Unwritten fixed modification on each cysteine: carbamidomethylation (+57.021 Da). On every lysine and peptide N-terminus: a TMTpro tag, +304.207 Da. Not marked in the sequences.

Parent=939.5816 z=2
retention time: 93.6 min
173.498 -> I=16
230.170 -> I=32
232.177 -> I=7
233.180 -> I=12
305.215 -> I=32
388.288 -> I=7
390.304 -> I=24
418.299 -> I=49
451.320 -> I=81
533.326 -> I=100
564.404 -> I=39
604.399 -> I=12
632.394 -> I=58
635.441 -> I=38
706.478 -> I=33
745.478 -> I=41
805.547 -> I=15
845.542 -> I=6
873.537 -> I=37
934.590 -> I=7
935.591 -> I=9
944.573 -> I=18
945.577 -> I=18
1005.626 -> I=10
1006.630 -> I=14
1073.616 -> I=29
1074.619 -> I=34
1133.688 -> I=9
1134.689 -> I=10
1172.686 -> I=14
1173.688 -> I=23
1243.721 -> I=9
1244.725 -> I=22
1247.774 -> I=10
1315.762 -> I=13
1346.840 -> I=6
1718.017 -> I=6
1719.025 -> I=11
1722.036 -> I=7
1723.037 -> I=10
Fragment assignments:
* 451.32 = y1 +K
* 564.40 = y2 +L
* 635.44 = y3 +A
* 706.48 = y4 +A
* 805.55 = y5 +V
* 934.59 = y6 +E
* 1005.63 = y7 +A
* 1133.69 = y8 +Q
* 418.30 = b1 +I
* 533.33 = b2 +D
* 632.39 = b3 +V
* 745.48 = b4 +L
* 873.54 = b5 +Q
* 944.57 = b6 +A
* 1073.62 = b7 +E
* 1172.69 = b8 +V
* 1243.72 = b9 +A
* 390.30 = a1
* 604.40 = a3
* 845.54 = a5
* 305.22 = cleaved tag
* 945.58 = b6 13C
* 1074.62 = b7 13C
* 1134.69 = y8 13C
Candidate: IDVLQAEVAALK [99%]
Modified residues: only the fixed ones; Chemical formula: C73[13C]14H150N16[15N]4O24; Monoisotopic mass: 1877.1483 Da; Bond coverage: 11 of 11; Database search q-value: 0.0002; Protein match: Rab-3A-interacting protein (Rab3ip, Q62739); Species: Rattus norvegicus

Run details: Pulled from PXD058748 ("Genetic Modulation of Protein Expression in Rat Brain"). Species sampled: Rattus norvegicus. Sample conditions: material: whole brain. Proteolytic enzyme: trypsin. These are HCD spectra acquired on Orbitrap Fusion.